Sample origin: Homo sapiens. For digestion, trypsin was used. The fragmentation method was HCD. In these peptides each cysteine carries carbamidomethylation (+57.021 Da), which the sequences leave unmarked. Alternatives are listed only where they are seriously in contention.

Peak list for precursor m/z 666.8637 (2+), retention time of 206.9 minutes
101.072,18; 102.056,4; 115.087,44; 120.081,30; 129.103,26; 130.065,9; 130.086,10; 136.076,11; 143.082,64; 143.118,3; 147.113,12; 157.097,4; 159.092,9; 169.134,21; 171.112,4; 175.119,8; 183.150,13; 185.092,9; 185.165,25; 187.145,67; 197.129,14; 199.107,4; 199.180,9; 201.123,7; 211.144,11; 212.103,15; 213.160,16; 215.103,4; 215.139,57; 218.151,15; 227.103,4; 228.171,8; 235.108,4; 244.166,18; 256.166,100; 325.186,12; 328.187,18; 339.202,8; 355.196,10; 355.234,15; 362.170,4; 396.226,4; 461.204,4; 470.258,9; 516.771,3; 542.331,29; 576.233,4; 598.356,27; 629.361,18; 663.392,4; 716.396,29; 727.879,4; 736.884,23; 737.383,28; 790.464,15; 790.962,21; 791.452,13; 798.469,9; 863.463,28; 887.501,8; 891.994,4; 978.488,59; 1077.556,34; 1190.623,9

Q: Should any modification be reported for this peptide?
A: Yes, this peptide has carbamylation on the N-terminus.

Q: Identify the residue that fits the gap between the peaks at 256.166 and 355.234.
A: Observed difference: 99.068. Matching residue: valine (V). Residue mass: 99.068.

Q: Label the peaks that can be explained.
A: 147.113 [y_1], 218.151 [y_2], 542.331 [y_5], 629.361 [y_6], 716.396 [y_7], 863.463 [y_8], 978.488 [y_9], 1077.556 [y_10], 143.082 [b_1], 256.166 [b_2], 355.234 [b_3], 470.258 [b_4], 129.103 [y_1-18], 130.086 [y_1-17], 201.123 [y_2-17], 115.087 [a_1], 228.171 [a_2], 157.097 [int SP-28], 185.092 [int SP], 185.165 [int IV-28], 212.103 [int PN], 213.160 [int IV], 215.103 [int VD], 235.108 [int FS], 325.186 [int PNI], 328.187 [int IVD], 362.170 [int VDF], 396.226 [int PNIA], 120.081 [imm F]

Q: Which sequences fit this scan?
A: (carb)-VIVDFSSPNIAK [99%]

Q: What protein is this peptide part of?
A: Arginine--tRNA ligase, cytoplasmic (RARS1, P54136), residues 194 to 205.

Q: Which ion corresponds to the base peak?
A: Identity of m/z 256.166: b_2 - the first 2 residues (VI), charge 1+.

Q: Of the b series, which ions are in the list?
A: b1, b2, b3 and b4.